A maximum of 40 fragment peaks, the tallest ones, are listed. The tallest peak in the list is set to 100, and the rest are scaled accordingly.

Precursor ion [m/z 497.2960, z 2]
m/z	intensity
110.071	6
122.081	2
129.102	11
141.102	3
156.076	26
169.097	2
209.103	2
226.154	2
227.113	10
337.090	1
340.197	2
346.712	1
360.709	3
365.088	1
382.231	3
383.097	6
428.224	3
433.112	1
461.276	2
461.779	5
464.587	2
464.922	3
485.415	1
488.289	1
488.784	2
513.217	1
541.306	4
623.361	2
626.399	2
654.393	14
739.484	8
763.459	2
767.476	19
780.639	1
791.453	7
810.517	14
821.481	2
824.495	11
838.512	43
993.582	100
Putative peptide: RVGDLILAH
Confidence: 98%
Modifications: none; Elemental formula: C44H76N14O12; Explained intensity: 77%; Species: Homo sapiens
Fragment assignments:
m/z 156.076: y1
m/z 227.113: y2
m/z 340.197: y3
m/z 428.224: b4
m/z 541.306: b5
m/z 654.393: b6
m/z 767.476: b7
m/z 838.512: b8
m/z 209.103: y2-H2O
m/z 821.481: b8-NH3
m/z 626.399: a6
m/z 739.484: a7
m/z 810.517: a8
m/z 488.289: prec-H2O++
m/z 488.784: prec-NH3++
m/z 993.582: prec
m/z 110.071: Imm-H

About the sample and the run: In terms of species, the sample is from Homo sapiens. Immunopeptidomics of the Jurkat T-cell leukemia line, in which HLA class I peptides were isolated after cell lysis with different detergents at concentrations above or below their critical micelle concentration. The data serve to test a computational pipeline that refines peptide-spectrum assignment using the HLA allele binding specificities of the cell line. The peptides under study were measured in the absence of a protease digestion step. The instrument in this experiment was Orbitrap Fusion Lumos.